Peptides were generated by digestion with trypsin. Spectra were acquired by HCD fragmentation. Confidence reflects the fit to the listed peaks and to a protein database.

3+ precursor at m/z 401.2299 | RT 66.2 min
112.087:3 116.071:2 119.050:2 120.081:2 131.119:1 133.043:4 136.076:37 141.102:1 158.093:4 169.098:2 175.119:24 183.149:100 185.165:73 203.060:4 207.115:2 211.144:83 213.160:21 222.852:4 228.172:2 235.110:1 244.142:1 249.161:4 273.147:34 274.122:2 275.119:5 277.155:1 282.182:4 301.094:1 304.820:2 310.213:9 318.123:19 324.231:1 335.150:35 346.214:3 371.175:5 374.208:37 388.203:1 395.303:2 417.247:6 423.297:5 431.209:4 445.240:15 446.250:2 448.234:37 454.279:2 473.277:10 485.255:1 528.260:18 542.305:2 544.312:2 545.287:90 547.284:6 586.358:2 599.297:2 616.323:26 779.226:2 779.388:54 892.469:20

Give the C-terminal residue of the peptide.
Residue: arginine (R).

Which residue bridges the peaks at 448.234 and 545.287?
A difference of 97.053 is observed; it matches proline (P), residue mass 97.053.

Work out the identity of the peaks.
112.087 imm. R-NH3 | 133.043 imm. C(cam) | 136.076 imm. Y | 141.102 internal AP-CO | 158.093 y1-NH3 | 169.098 internal AP | 175.119 y1 | 183.149 internal IP-CO | 185.165 a2 | 207.115 internal YA-CO | 211.144 internal IP | 213.160 b2 | 235.110 internal YA | 249.161 internal LY-CO | 273.147 y4++ | 274.122 internal LC[Carbamidomethyl] | 277.155 internal LY | 282.182 internal APL | 310.213 b3 | 318.123 y2-NH3 | 324.231 internal IPL | 335.150 y2 | 371.175 internal PLC[Carbamidomethyl] | 374.208 internal PLY | 395.303 a4 | 423.297 b4 | 431.209 y3-NH3 | 448.234 y3 | 528.260 y4-NH3 | 545.287 y4 | 586.358 b5 | 599.297 y5-NH3 | 616.323 y5 | 779.388 y6 | 892.469 y7

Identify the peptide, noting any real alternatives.
VIPLYAPLC[Carbamidomethyl]R
Probability: 99%
Other possibilities: none close